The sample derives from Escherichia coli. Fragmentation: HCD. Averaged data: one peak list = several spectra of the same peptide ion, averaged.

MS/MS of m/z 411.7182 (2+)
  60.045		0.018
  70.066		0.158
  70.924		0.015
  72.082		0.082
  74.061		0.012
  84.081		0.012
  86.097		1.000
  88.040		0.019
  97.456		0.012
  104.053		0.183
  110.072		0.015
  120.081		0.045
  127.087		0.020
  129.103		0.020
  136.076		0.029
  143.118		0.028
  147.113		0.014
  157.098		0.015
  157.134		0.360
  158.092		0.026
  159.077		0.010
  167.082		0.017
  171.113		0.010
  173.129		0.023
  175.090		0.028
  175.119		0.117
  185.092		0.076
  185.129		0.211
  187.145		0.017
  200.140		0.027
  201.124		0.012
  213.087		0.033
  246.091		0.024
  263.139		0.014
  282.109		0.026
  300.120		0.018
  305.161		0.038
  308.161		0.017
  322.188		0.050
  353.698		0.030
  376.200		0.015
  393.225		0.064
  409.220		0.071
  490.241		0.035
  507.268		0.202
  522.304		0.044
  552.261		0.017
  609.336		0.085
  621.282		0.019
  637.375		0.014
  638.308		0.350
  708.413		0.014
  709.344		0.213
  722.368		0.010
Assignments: L/I immonium = 86.097 | M immonium = 104.053 | F immonium = 120.081 | a2 = 157.134 | y1-NH3 = 158.092 | y1 = 175.119 | b2 = 185.129 | MN internal = 246.091 | y2-NH3 = 305.161 | y2 = 322.188 | y3-NH3 = 376.200 | y3 = 393.225 | y4-NH3 = 490.241 | y4 = 507.268 | y5-NH3 = 621.282 | y5 = 638.308 | y6 = 709.344
Top candidate: LAMNAFR
Probability correct: 99%
Elemental formula: C36H59N11O9S | Calculated monoisotopic mass: 821.4218 Da | Matched intensity: 73% | Backbone bonds with an ion: 6 of 6 | Protein's organism: Escherichia coli | Order not shown by the fragments: none